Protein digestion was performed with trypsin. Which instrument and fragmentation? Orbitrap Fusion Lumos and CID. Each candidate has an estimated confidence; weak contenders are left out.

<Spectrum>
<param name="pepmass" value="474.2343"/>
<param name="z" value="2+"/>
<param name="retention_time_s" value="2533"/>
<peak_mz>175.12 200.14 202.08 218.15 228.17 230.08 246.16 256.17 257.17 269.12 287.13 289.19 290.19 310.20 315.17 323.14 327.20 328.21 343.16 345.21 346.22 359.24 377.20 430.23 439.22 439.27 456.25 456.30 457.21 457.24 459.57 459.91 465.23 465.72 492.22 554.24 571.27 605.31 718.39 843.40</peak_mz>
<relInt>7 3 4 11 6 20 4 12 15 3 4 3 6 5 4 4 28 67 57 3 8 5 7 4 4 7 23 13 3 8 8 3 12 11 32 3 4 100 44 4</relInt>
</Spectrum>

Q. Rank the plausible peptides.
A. NDILDMAR
Confidence: secure
Alternative assignments: none found

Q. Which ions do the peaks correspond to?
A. {"175.12": "y1", "246.16": "y2", "377.20": "y3", "492.22": "y4", "605.31": "y5", "718.39": "y6", "230.08": "b2", "343.16": "b3", "456.25": "b4", "571.27": "b5", "439.22": "b4-NH3", "554.24": "b5-NH3", "202.08": "a2", "315.17": "a3", "465.23": "precursor-H2O^2", "465.72": "precursor-NH3^2"}

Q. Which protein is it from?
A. Peptidase (NVIE_000010, A0A060HLW8, Nitrososphaera viennensis), residues 302 to 309.

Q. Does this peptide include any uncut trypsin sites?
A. No.

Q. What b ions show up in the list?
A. b2, b3, b4 and b5.